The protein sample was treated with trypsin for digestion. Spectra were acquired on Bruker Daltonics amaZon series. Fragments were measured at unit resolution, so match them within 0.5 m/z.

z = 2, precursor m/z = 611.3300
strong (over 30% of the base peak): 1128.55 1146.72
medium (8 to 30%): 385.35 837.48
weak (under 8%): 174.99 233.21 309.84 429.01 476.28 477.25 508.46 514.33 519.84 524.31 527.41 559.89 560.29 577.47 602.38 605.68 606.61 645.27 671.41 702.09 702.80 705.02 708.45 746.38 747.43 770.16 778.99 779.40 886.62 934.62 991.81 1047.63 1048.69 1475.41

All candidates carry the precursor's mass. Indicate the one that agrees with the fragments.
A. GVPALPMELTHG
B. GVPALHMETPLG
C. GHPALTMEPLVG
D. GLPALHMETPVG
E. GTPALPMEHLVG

C, GHPALTMEPLVG.

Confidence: near certain
What each peak is: {"y4": 385.35, "y5": 514.33, "b5": 476.28, "b7": 708.45, "b8": 837.48, "b10": 1047.63, "b10^2": 524.31, "b11": 1146.72, "b6-NH3": 560.29, "b11-H2O": 1128.55, "prec-H2O^2": 602.38}